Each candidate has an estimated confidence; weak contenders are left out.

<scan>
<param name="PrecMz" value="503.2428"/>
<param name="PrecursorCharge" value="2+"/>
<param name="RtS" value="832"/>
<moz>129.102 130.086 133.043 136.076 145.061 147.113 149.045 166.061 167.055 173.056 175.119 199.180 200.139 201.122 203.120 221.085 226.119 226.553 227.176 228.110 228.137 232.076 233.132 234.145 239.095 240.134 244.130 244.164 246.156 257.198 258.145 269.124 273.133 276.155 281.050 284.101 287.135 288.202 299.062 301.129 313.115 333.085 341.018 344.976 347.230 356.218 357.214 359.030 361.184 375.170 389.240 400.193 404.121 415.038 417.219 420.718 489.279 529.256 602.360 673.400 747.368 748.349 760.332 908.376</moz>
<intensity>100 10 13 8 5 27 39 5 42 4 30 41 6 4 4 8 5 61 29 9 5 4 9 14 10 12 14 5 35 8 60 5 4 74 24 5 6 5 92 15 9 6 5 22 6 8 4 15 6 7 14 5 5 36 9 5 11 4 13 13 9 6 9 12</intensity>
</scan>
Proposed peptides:
  GDC(cam)ALKDAR, 90%
Modified residues: carbamidomethylation on C3 | Share of listed intensity explained: 15% | Bonds covered: 7 of 8 | Residues whose order the peaks leave open: G1-D2
Explained peaks: 133.043 is Imm-C(cam), 145.061 is a2, 173.056 is b2, 175.119 is y1, 246.156 is y2, 333.085 is b3, 361.184 is y3, 404.121 is b4, 417.219 is y7²⁺, 489.279 is y4, 602.360 is y5, 673.400 is y6, 760.332 is b7

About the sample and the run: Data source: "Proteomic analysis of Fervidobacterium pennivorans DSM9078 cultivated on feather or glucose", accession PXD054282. The material is from Fervidobacterium pennivorans DSM 9078. Experimental condition: strain: DSM 9078; genome: CP003260. The protease here was trypsin. The instrument used was Orbitrap Exploris 480.